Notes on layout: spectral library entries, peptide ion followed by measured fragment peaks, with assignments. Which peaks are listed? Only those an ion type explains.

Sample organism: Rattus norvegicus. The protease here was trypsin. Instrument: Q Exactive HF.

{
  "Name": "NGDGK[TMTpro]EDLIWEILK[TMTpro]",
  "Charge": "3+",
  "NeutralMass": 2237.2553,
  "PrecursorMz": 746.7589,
  "peaks": [[159.091,30,"immonium W"],[172.071,7,"b2"],[245.077,4,"internal ED"],[288.134,5,"internal WE-CO"],[300.170,6,"internal IW"],[305.214,17,"intact tag"],[316.129,21,"internal WE"],[429.213,7,"internal IWE"],[451.320,91,"y1"],[490.331,9,"internal GK[TMTpro]"],[564.403,100,"y2"],[619.373,8,"internal GK[TMTpro]E"],[662.379,6,"internal GDGK[TMTpro]"],[677.382,5,"internal K[TMTpro]ED"],[677.488,65,"y3"],[734.400,24,"internal DGK[TMTpro]E"],[776.421,10,"b5"],[788.520,11,"y4-H2O"],[806.530,53,"y4"],[888.438,12,"b6-NH3"],[992.609,23,"y5"],[1002.474,12,"b7-H2O"],[1003.466,16,"b7-NH3"],[1020.488,38,"b7"],[1105.579,14,"a8"],[1105.693,8,"y6"],[1116.551,30,"b8-NH3"],[1133.574,33,"b8"],[1218.663,8,"a9"],[1229.636,11,"b9-NH3"],[1246.660,21,"b9"],[1544.758,5,"b11-NH3"],[1561.780,15,"b11"]]
}
ID confidence: 99%

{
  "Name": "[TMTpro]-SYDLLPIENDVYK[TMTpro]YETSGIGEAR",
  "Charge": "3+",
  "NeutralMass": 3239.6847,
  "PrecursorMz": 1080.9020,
  "peaks": [[175.119,11,"y1"],[246.156,18,"y2"],[305.214,8,"intact tag"],[392.246,10,"b1"],[432.220,7,"y4"],[555.310,6,"b2"],[569.256,9,"internal PIEND"],[602.326,6,"y6"],[670.337,53,"b3"],[689.358,10,"y7"],[755.426,4,"a4"],[783.421,60,"b4"],[868.509,12,"a5"],[896.504,100,"b5"],[919.448,14,"y9"],[993.559,4,"b6"],[1082.509,28,"y10"],[1106.642,7,"b7"],[1235.687,5,"b8"],[1464.756,9,"b10"],[1514.813,16,"y11"],[1677.878,24,"y12"],[1776.944,36,"y13"],[1891.972,8,"y14"],[2006.016,12,"y15"],[2327.177,9,"y18-H2O"],[2552.344,4,"b16"]]
}
ID confidence: 99%

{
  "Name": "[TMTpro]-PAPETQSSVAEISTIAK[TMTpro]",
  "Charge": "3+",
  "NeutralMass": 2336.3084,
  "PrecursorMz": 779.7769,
  "peaks": [[171.113,3,"internal VA"],[201.087,9,"internal AE"],[215.139,2,"internal TI"],[230.113,5,"internal TQ"],[300.155,4,"internal VAE"],[305.214,6,"intact tag"],[345.177,2,"internal SSVA"],[451.320,40,"y1"],[456.209,6,"internal PETQ"],[473.304,48,"b2"],[522.357,100,"y2"],[635.441,22,"y3"],[699.399,4,"b4"],[736.488,18,"y4"],[772.450,3,"a5"],[782.435,15,"b5-H2O"],[800.446,30,"b5"],[805.509,3,"y5-H2O"],[823.520,31,"y5"],[910.494,18,"b6-H2O"],[928.505,41,"b6"],[936.604,7,"y6"],[997.527,21,"b7-H2O"],[1015.537,34,"b7"],[1065.647,4,"y7"],[1074.574,3,"a8"],[1084.558,55,"b8-H2O"],[1102.570,21,"b8"],[1136.684,4,"y8"],[1173.643,4,"a9"],[1183.627,56,"b9-H2O"],[1201.637,19,"b9"],[1254.664,5,"b10-H2O"],[1272.675,27,"b10"],[1383.705,3,"b11-H2O"],[1401.718,17,"b11"]]
}
ID confidence: 99%